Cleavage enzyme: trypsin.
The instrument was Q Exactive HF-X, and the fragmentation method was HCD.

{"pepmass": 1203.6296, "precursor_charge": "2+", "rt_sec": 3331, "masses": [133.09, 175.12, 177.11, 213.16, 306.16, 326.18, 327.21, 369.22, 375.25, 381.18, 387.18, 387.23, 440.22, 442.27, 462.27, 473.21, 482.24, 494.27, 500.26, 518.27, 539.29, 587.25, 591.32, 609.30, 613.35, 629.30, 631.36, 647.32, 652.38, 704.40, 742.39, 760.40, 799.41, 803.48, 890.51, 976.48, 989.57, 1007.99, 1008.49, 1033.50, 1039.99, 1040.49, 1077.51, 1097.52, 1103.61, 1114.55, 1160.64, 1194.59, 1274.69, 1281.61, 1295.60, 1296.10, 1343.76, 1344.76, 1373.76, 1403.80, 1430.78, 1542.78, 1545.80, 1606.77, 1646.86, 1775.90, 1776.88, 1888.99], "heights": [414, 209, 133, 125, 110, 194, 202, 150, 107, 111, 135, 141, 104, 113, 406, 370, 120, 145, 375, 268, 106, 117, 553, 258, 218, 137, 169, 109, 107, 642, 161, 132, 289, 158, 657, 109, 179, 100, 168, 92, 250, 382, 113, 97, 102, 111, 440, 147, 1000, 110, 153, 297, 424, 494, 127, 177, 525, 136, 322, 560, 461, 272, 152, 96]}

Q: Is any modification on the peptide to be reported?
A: The answer is no.

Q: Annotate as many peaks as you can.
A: 1274.69 (y12+), 890.51 (y8+), 704.40 (y6+), 591.32 (y5+), 1430.78 (y14+), 1646.86 (y16+), 1160.64 (y11+), 462.27 (y4+), 500.26 (b5-H2O+), 1545.80 (y15+), 1775.90 (y17+), 518.27 (b5+), 613.35 (b6-H2O+), 175.12 (y1+), 989.57 (y9+), 631.36 (b6+), 742.39 (b7-H2O+), 803.48 (y7+), 369.22 (b4-H2O+), 387.23 (b4+), 760.40 (b7+), 1373.76 (y13+), 213.16 (int(VI)), 1114.55 (b11-H2O+), 976.48 (b9+), 1103.61 (y10+), 1888.99 (y18+), 1033.50 (b10+)

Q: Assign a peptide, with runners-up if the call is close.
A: LTATMLETDGVNGNVSVIESTVR
Reliability: near certain
Alternative assignments: n/a